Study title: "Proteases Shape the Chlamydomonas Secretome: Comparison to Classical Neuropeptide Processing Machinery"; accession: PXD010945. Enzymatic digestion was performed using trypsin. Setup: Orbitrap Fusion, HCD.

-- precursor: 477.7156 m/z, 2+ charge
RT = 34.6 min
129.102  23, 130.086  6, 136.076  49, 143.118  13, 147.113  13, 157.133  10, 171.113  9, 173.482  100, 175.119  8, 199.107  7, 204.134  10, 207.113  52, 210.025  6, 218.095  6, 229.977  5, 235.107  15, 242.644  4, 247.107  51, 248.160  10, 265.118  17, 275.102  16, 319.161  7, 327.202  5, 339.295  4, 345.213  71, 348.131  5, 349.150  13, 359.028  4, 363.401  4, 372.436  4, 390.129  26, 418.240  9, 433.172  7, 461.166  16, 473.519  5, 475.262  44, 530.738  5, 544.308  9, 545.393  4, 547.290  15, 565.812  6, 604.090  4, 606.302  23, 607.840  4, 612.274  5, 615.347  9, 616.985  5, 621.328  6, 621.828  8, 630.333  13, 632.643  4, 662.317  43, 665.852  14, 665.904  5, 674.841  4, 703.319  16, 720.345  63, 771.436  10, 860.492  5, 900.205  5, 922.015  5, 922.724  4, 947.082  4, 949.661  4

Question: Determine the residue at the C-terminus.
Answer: K (lysine).

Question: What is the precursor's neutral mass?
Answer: The expression (m/z − 1.00728) × 2 evaluates to 953.417 Da.

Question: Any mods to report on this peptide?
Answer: Nope.

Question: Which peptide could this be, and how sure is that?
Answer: {"EYDAMPTK": "99%"}

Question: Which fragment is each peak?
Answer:
y1: 147.113
y2: 248.160
y3: 345.213
y5: 547.290
y6: 662.317
y1-H2O: 129.102
y1-NH3: 130.086
y3-H2O: 327.202
b2-H2O: 275.102
b3-H2O: 390.129
b4-H2O: 461.166
a2: 265.118
Imm-Y: 136.076
Likely interfering peptide: AYNMGSGVR (2+, m/z 477.73): y1 175.119, b2 235.107, b3 349.150, y4 418.240, y5 475.262, y6 606.302, y7 720.345